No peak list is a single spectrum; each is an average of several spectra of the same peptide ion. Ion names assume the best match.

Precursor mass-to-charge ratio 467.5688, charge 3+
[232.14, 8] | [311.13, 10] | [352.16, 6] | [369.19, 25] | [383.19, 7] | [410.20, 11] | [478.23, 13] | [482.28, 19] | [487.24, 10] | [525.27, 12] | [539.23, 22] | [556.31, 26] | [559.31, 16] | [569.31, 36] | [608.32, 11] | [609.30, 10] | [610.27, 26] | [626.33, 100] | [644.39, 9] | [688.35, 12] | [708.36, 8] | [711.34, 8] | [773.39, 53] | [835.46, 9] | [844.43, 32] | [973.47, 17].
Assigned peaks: 232.14 -> y2 +GR | 369.19 -> y3 +H | 482.28 -> y4 +L | 569.31 -> y5 +S | 626.33 -> y6 +G | 773.39 -> y7 +F | 844.43 -> y8 +A | 973.47 -> y9 +E | 487.24 -> y9++ | 352.16 -> y3-NH3 | 608.32 -> y6-H2O | 609.30 -> y6-NH3 | 478.23 -> y9-H2O++ | 311.13 -> b3-H2O | 410.20 -> b4-H2O | 539.23 -> b5-H2O | 610.27 -> b6-H2O
Top candidate: QEAVEAFGSLHGR
Probability: 99%
Chemical formula: C60H93N19O20; Calculated monoisotopic mass: 1399.6844 Da; Cleavages seen: 8 of 12; Residues the ladder does not order: Q1-V4, G12-R13

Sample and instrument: Derived from Zea mays. Fragmentation was done with CID.